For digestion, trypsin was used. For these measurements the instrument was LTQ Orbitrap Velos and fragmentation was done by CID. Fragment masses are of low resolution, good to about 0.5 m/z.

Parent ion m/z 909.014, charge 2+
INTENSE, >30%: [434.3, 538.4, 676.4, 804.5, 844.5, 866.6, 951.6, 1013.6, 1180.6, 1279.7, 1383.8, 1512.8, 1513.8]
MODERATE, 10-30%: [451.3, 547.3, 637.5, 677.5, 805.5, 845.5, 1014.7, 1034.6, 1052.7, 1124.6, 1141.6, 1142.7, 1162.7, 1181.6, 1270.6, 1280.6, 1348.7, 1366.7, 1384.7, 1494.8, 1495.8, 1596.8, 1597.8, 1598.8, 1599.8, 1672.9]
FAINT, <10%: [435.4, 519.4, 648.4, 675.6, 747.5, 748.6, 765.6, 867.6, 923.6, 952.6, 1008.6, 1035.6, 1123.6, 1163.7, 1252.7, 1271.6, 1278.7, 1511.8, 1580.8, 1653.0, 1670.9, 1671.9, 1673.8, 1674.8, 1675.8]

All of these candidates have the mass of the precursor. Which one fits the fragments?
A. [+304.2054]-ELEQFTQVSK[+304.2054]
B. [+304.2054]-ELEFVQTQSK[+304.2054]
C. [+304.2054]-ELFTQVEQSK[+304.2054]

Which one? A, [+304.2054]-ELEQFTQVSK[+304.2054].

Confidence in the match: near certain, 99%
Fragment matches: 434.3 = b1, 435.4 = b1 M+1, 451.3 = y1, 519.4 = a2, 538.4 = y2, 547.3 = b2, 637.5 = y3, 648.4 = a3, 676.4 = b3, 677.5 = b3 M+1, 747.5 = y4-18, 765.6 = y4, 804.5 = b4, 805.5 = b4 M+1, 866.6 = y5, 867.6 = y5 M+1, 923.6 = a5, 951.6 = b5, 952.6 = b5 M+1, 1013.6 = y6, 1014.7 = y6 M+1, 1034.6 = b6-18, 1052.7 = b6, 1123.6 = y7-18, 1124.6 = y7-17, 1141.6 = y7, 1142.7 = y7 M+1, 1162.7 = b7-18, 1180.6 = b7, 1181.6 = b7 M+1, 1252.7 = y8-18, 1270.6 = y8, 1271.6 = y8 M+1, 1279.7 = b8, 1280.6 = b8 M+1, 1348.7 = b9-18, 1366.7 = b9, 1383.8 = y9, 1384.7 = y9 M+1